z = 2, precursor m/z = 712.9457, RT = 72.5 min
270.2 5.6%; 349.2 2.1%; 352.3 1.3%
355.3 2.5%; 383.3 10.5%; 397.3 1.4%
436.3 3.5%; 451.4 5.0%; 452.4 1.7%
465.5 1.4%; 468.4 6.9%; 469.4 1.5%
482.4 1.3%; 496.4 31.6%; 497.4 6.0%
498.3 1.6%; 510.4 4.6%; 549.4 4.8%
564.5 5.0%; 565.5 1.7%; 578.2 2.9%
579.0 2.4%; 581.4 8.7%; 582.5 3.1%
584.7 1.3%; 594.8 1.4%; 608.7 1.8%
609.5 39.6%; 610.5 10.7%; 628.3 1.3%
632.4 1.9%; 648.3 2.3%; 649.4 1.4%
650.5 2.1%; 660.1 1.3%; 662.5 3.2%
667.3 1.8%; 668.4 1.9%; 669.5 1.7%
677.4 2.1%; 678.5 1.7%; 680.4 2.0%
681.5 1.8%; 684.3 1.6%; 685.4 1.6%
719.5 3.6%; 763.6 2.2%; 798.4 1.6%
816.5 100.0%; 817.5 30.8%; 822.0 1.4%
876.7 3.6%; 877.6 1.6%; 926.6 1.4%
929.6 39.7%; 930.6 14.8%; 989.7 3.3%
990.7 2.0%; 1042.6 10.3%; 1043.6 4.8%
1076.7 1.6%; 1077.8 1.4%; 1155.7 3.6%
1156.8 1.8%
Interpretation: GLVLILPGLLSSSR
P(correct): 99%
Molecular formula: C65H117N17O18
Monoisotopic mass: 1423.8762 Da
Precursor error: +0.4 ppm
Intensity explained: 83%
Source protein: AB hydrolase-1 domain-containing protein (TCDM_00679, V5BBC2)
Neutral mass: 1423.877 Da
Residues whose order the peaks leave open: G1-V3, S12-R14
Identified fragments: y3+ +SSR at 349.2 | y4+ +S at 436.3 | y5+ +L at 549.4 | y6+ +L at 662.5 | y7+ +G at 719.5 | y8+ +P at 816.5 | y9+ +L at 929.6 | y10+ +I at 1042.6 | y11+ +L at 1155.7 | b3+ +GLV at 270.2 | b4+ +L at 383.3 | b5+ +I at 496.4 | b6+ +L at 609.5 | b8+ +PG at 763.6 | b9+ +L at 876.7 | b10+ +L at 989.7 | a4+ at 355.3 | a5+ at 468.4 | a6+ at 581.4 | b5+ M+1 at 497.4 | b6+ M+1 at 610.5 | y8+ M+1 at 817.5 | b9+ M+1 at 877.6 | y9+ M+1 at 930.6 | b10+ M+1 at 990.7 | y10+ M+1 at 1043.6 | y11+ M+1 at 1156.8

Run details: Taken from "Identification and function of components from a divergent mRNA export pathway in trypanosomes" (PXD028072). The sample under study is from Trypanosoma cruzi Dm28c. Experimental condition: strain: Dm28c; treatment: pull-down bait TcSub2. Proteolysis: trypsin. Acquired on LTQ Orbitrap XL ETD. Fragment tolerance: 0.5 m/z.